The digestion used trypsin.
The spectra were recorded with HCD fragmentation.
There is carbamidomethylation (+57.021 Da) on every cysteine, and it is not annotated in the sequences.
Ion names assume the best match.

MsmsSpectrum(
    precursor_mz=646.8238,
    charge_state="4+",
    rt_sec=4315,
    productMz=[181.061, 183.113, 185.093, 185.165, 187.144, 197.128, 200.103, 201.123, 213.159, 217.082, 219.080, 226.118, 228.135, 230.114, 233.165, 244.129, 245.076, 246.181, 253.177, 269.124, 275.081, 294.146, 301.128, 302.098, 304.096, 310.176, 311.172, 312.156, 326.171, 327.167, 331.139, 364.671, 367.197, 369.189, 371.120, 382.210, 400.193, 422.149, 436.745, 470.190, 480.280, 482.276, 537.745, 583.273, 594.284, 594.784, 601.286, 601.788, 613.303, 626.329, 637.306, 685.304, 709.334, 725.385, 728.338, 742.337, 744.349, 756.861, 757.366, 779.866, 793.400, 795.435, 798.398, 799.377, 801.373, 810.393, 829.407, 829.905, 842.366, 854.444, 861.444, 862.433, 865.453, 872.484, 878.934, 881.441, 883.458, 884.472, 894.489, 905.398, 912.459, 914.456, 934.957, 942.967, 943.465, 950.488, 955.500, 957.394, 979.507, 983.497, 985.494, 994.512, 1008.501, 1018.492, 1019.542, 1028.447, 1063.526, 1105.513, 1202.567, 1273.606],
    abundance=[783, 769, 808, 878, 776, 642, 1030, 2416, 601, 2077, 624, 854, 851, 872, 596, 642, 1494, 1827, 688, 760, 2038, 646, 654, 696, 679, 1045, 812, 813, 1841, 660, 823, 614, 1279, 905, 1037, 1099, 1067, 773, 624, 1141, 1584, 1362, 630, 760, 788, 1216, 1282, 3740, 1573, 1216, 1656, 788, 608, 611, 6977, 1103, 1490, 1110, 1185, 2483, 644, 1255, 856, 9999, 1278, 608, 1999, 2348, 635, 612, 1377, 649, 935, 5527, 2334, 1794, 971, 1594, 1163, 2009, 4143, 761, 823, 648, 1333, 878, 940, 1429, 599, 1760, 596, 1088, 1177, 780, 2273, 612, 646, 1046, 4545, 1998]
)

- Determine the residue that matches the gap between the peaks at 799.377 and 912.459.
  Peak-to-peak difference 113.082; matches leucine or isoleucine (L/I), residue mass 113.084.

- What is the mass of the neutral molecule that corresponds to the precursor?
  With 1.00728 as the proton mass, (m/z − 1.00728) × 4 = 2583.266 Da.

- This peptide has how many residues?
  Residues: 23.

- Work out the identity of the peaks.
  246.181 (y2 +VK); 742.337 (y6); 905.398 (y7 +Y); 1018.492 (y8 +I); 1105.513 (y9 +S); 1202.567 (y10 +P); 601.788 (y10^2); 1273.606 (y11 +A); 637.306 (y11^2); 369.189 (b3 +RPD); 482.276 (b4 +I); 728.338 (b6 +MD); 364.671 (b6^2); 799.377 (b7 +A); 400.193 (b7^2); 912.459 (b8 +L); 983.497 (b9 +A); 955.500 (a9); 326.171 (internal-PDI)

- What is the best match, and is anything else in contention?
  RPDIMDALAQSIAPSIYEHDDVK (confidence 0.99)

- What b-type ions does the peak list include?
  b3, b4, b6, b7, b8 and b9.

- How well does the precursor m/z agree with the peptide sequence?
  m/z calculated: 646.8233. Resulting error: +0.8 ppm.

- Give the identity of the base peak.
  Ion: b7. m/z: 799.377. Corresponds to the first 7 residues (RPDIMDA), charge 1+.